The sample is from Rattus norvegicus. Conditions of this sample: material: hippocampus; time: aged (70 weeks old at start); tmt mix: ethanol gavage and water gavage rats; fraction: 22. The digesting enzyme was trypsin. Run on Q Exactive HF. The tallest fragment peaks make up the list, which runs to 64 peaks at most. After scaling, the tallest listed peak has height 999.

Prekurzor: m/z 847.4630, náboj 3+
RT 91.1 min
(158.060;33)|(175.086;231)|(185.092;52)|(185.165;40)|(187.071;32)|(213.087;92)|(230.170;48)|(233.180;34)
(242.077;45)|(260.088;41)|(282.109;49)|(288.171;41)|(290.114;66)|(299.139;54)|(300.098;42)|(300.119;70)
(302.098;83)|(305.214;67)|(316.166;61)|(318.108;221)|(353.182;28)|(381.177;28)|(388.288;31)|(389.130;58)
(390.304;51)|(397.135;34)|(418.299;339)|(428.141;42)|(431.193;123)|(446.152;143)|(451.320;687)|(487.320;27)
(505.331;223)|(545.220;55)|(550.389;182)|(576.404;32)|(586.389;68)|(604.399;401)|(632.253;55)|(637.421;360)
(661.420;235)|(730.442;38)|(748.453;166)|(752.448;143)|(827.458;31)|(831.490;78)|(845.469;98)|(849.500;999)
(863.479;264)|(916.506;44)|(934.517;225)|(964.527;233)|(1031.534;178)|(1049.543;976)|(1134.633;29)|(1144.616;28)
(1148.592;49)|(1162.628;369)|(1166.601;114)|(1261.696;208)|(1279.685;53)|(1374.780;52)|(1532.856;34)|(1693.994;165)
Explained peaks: {"y1": 451.320, "y2": 550.389, "y3": 637.421, "y4": 752.448, "y5": 849.500, "y6": 964.527, "y7": 1166.601, "y8": 1279.685, "b1": 418.299, "b2": 505.331, "b3": 604.399, "b4": 661.420, "b5": 748.453, "b6": 863.479, "b7": 934.517, "b8": 1049.543, "b9": 1162.628, "b10": 1261.696, "b11": 1374.780, "y5-18": 831.490, "y7-18": 1148.592, "b2-18": 487.320, "b3-18": 586.389, "b5-18": 730.442, "b6-18": 845.469, "b7-18": 916.506, "b8-18": 1031.534, "b9-18": 1144.616, "a1": 390.304, "a3": 576.404, "a9": 1134.633, "internal DP-28": 185.092, "internal DA": 187.071, "internal DP": 213.087, "internal GSD-18": 242.077, "internal GSD": 260.088, "internal PDS-18": 282.109, "internal IW[Oxidation]-28": 288.171, "internal W[Oxidation]D-28": 290.114, "internal PDS": 300.119, "internal DAD": 302.098, "internal IW[Oxidation]": 316.166, "internal W[Oxidation]D": 318.108, "internal SDAD": 389.130, "internal IW[Oxidation]D": 431.193, "cleaved tag": 305.214}
Candidate peptides:
* [TMTpro]-ISVGSDADLVIW[Oxidation]DPDSVK[TMTpro] (90%)
Modified residues: a TMTpro tag on the N-terminus, oxidation on W12 and a TMTpro tag on K18
Chemical formula: C101[13C]14H184N22[15N]4O37
Theoretical neutral mass: 2539.3667 Da
Precursor mass error: +0.2 ppm
Matched intensity: 88%
Bond coverage: 17 of 17
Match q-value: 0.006
Precursor neutral mass: 2539.367 Da